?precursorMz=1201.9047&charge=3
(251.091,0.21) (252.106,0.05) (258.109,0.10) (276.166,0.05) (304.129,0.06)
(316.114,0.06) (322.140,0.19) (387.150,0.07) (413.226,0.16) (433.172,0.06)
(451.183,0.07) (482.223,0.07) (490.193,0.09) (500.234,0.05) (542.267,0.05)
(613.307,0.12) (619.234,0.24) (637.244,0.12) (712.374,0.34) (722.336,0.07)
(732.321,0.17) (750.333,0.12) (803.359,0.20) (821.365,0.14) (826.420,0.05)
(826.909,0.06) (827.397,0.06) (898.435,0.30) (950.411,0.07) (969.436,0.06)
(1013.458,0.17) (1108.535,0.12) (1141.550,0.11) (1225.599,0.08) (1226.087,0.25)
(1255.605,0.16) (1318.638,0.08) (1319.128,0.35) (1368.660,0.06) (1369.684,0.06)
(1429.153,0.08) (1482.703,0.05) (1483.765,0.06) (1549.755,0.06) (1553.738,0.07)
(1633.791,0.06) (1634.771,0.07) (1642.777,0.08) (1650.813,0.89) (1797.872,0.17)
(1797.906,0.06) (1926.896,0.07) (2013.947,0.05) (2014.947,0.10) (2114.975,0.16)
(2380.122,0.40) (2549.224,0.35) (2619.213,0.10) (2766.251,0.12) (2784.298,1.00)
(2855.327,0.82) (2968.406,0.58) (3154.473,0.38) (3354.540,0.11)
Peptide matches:
  SYAEGELAFSVAYTTSEFPANLNKDADVAEHTR | 0.99
Molecular formula: C158H235N41O56
Calculated monoisotopic mass: 3602.6801 Da
Precursor mass error: +3.4 ppm
Matched intensity: 54%
Bonds covered: 27 of 32
From protein: Cupin type-2 domain-containing protein (SMACR_03348, A0A8S8ZK08)
Neutral mass: 3602.692 Da
Fragment assignments:
258.109 internal AEG
276.166 y2
304.129 b3-18
316.114 internal EGE
322.140 b3
387.150 internal AEGE
413.226 y3
433.172 b4-18
451.183 b4
490.193 b5-18
542.267 y4
613.307 y5
619.234 b6-18
637.244 b6
712.374 y6
722.336 a7
732.321 b7-18
750.333 b7
803.359 b8-18
821.365 b8
827.397 y7
898.435 y8
950.411 b9-18
1013.458 y9
1108.535 y20^2+
1141.550 y10
1225.599 y22^2+
1255.605 y11
1318.638 y24^2+
1368.660 y12
1482.703 y13
1553.738 y14
1633.791 y15-17
1650.813 y15
1797.872 y16
1926.896 y17
2013.947 y18
2014.947 y18 isotope
2114.975 y19
2549.224 y23
2619.213 y24-17
2766.251 y25-17

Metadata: Sample: Sordaria macrospora. Experimental condition: strain: R19027 (wild type); genotype: wild type; genome: PRJNA391581; material: mycelium; time: 7 days; medium: BMM liquid medium; method: trypsin digestion, pH 8. Digest: trypsin.